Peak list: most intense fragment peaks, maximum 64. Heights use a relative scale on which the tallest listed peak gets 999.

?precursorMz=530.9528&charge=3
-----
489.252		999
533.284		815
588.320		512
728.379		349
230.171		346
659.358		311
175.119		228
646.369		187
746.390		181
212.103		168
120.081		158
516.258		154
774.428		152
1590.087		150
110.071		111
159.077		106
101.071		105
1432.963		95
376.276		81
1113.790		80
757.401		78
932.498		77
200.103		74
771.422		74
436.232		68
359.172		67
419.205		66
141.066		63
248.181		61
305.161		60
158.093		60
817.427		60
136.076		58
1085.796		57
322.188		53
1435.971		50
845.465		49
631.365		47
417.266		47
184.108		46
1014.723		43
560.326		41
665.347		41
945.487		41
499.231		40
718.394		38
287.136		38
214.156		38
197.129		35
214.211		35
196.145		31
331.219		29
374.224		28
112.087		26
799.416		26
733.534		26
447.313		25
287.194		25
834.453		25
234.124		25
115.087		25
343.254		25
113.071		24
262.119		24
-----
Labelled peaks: imm(Q) at 101.07, imm(R-NH3) at 112.09, imm(F) at 120.08, internal-AS-H2O at 141.07, y1-NH3 at 158.09, internal-AS at 159.08, y1 at 175.12, internal-PN-CO at 184.11, internal-AQ at 200.10, internal-PN at 212.10, whole tag at 230.17, internal-NF-CO at 234.12, internal-NF at 262.12, internal-SAQ at 287.14, b1 at 287.19, y2-NH3 at 305.16, y2 at 322.19, internal-PNF at 359.17, b2 at 374.22, y3-NH3 at 419.21, y3 at 436.23, b3 at 489.25, y4-NH3 at 516.26, y4 at 533.28, a4 at 560.33, b4 at 588.32, a5 at 631.37, y5 at 646.37, b5 at 659.36, a6 at 718.39, b6-H2O at 728.38, b6 at 746.39, y6-NH3 at 757.40, y6 at 774.43, b7-H2O at 799.42, b7 at 817.43, y7 at 845.47, y8 at 932.50, b8 at 945.49
Candidate: [TMT6plex]-GSDVASAQLPNFR
Confidence: confident
Competing matches: -
Modified residues: a TMT 6/10/11-plex tag on the N-terminus; Chemical formula: C66[13C]4H112N19[15N]O22; Calculated mass: 1589.8365 Da; Precursor mass error: +0.1 ppm; Cleavages seen: 12 of 12; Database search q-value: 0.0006; From protein: 28S rRNA (uridine-N(3))-methyltransferase (SPOUT1, Q5T280); Protein positions: 293-305; Residues whose order the peaks leave open: none

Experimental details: The sample was taken from Homo sapiens. Sample details: strain: iPSC line with NKX2-1 GFP and SFTPC tdTomato reporters; material: iPSC-derived alveolar epithelial type 2 cells; genotype: doxycycline-inducible KRAS G12D in AAVS1; extract: whole proteome; tmt mix: doxycycline vs vehicle. Peptides were generated by digestion with trypsin. Which instrument? Q Exactive HF-X. The software merged each recognised isotope cluster into one peak at charge 1.